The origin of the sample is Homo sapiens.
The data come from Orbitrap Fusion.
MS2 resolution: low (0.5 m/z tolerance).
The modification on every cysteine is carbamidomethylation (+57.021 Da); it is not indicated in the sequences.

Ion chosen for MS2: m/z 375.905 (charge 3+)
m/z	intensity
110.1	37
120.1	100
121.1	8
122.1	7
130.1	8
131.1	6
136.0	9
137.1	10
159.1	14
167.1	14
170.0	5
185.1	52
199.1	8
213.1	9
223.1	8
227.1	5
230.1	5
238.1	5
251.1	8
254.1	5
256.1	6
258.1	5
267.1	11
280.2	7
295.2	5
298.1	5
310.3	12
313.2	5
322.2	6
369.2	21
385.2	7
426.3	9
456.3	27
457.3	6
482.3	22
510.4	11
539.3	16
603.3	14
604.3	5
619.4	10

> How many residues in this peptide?
9 residues in total.

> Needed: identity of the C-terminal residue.
R, arginine.

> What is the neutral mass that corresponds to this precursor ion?
1124.693 Da, where the mass equals 3 times (m/z − 1.00728).

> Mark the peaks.
185.1 (y_1), 110.1 (imm H), 482.3 (y_4), 369.2 (y_3), 159.1 (imm W), 167.1 (y_1-18), 310.3 (y_5^2+), 619.4 (y_5), 256.1 (y_2), 238.1 (y_2-18), 254.1 (b_4^2+), 295.2 (a_2)

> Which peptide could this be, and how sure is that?
K(+8.01)WALHILAR(+10.01)
Conf.: 99%
Other contenders: none in contention

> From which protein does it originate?
Importin-7 (IPO7, O95373), residues 262 to 270.

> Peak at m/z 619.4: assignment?
The identity of the m/z 619.4 peak is y_5: the last 5 residues (HILAR), charge 1+.